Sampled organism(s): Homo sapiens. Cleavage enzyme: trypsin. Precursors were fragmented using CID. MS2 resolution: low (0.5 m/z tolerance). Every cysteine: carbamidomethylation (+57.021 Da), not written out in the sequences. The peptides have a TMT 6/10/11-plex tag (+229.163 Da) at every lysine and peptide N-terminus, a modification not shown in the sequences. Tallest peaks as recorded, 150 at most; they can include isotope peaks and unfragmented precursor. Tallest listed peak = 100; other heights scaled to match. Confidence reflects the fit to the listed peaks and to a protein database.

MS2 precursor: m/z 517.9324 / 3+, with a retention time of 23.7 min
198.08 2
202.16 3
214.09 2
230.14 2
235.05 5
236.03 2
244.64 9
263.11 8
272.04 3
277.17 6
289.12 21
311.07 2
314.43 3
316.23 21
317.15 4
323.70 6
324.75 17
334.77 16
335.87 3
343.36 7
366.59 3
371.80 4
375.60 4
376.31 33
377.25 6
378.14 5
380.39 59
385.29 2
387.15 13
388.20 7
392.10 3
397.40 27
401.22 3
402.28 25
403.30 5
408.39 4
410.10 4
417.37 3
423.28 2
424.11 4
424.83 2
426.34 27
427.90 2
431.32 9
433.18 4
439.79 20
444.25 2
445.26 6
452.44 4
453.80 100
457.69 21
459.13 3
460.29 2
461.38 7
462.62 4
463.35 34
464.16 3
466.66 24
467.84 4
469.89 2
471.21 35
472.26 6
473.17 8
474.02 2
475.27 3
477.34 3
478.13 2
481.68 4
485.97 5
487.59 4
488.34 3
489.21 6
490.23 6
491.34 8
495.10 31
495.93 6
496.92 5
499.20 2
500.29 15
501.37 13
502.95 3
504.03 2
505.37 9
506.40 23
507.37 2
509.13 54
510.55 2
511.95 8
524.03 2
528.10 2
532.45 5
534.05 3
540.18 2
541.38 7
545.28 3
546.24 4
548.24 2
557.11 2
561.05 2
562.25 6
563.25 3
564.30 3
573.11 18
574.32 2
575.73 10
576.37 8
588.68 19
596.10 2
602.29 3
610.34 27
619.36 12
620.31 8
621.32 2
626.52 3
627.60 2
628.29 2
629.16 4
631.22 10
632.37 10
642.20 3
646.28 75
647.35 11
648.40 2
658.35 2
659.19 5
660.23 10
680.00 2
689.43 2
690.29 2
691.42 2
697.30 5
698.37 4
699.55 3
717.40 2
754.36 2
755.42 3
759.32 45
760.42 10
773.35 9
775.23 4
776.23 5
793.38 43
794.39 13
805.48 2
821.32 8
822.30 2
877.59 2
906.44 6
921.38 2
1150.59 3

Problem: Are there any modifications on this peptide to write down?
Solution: Nope.

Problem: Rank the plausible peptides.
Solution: IQCQFEDLNR
Confidence: very high, 99%
Close rivals: none close

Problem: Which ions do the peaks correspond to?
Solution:
m/z 289.12: y2
m/z 316.23: b3 2+
m/z 380.39: b4 2+
m/z 397.40: y6 2+
m/z 402.28: y3
m/z 403.30: y3 M+1
m/z 453.80: b5 2+
m/z 471.21: b2
m/z 472.26: b2 M+1
m/z 499.20: y4-H2O
m/z 500.29: y4-NH3
m/z 509.13: b6-H2O 2+
m/z 575.73: b7 2+
m/z 631.22: b3
m/z 646.28: y5
m/z 647.35: y5 M+1
m/z 759.32: b4
m/z 760.42: b4 M+1
m/z 793.38: y6
m/z 794.39: y6 M+1
m/z 906.44: b5
m/z 921.38: y7
m/z 1150.59: b7

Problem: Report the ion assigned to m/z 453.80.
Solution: The peak at m/z 453.80 is assigned to b5 2+, which represents the first 5 residues (IQCQF), charge 2+.

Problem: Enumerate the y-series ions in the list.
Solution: y2, y3, y5, y6 and y7.

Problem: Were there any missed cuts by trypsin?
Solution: There are none.